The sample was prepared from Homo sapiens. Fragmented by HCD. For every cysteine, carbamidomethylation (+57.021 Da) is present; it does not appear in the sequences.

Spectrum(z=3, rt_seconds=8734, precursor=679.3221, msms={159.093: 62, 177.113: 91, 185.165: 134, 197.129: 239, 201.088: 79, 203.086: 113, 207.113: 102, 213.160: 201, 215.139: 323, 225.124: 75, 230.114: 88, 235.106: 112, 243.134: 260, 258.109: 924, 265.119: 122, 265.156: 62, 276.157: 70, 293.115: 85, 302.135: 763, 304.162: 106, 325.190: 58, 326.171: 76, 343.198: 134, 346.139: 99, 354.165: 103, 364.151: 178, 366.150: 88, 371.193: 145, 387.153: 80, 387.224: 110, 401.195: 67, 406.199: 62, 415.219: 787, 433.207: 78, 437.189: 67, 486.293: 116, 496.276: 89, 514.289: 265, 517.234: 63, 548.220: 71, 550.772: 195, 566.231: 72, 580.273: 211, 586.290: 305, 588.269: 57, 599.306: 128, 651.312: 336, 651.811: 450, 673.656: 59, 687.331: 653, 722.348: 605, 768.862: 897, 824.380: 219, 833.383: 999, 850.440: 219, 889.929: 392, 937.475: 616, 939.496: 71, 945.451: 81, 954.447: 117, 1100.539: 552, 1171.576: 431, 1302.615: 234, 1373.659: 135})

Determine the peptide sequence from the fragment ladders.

The precursor, m/z 679.3221 with charge state 3+, has neutral mass 2034.944 Da.

y ions in order from the C-terminus, measured from water plus a proton (19.018):
y2 304.162: +285.144 = tentatively E + R, or V + W, order unknown
y3 433.207: +129.045 = E
y4 580.273: +147.066 = F
y5 651.312: +71.039 = A
y6 722.348: +71.036 = A
y7 850.440: +128.092 = K
y8 937.475: +87.035 = S
y9 1100.539: +163.064 = Y
y10 1171.576: +71.037 = A
y11 1302.615: +131.039 = M
y12 1373.659: +71.044 = A
How far from the last y ion to MH+? 662.29 = an unread stretch

b series from the N-terminal end, starting value H+ (1.007):
b 258.109: +257.102 = tentatively A + W, or C(+57.02) + P, or E + Q, order unknown
b 371.193: +113.084 = L/I

The complement of y 1373.659 lies 292.11 from b 371.193: tentatively E + Y, order unknown

These singly charged ions give only part of the sequence: <gap 257.102>L<gap 292.11>AMAYSKAAFE<gap 285.144>. L stands for leucine or isoleucine, which have the same mass.

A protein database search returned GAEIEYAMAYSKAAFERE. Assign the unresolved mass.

Gap 257.102 -> GAE (257.101)
Gap 292.11 -> EY (292.106)
Gap 285.144 -> RE (285.144)
The peptide's calculated mass is 2034.936 Da.

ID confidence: 99%
Peak labels:
ion	m/z
y2 +RE	304.162
y3 +E	433.207
y4 +F	580.273
y5 +A	651.312
y6 +A	722.348
y7 +K	850.440
y8 +S	937.475
y9 +Y	1100.539
y9 2+	550.772
y10 +A	1171.576
y10 2+	586.290
y11 +M	1302.615
y11 2+	651.811
y12 +A	1373.659
y12 2+	687.331
y13 2+ +Y	768.862
y14 2+ +E	833.383
y15 2+ +I	889.929
y16 2+ +E	954.447
b3 +GAE	258.109
b4 +I	371.193
y14-H2O 2+	824.380
a3	230.114
a4	343.198
internal-AE	201.088
internal-AM	203.086
internal-YA-CO	207.113
internal-EI-CO	215.139
internal-EI-H2O	225.124
internal-YA	235.106
internal-EI	243.134
internal-EY-CO	265.119
internal-EY	293.115
internal-EYA-H2O	346.139
internal-EYA	364.151
internal-YAM	366.150
internal-IEY	406.199
internal-YAMA	437.189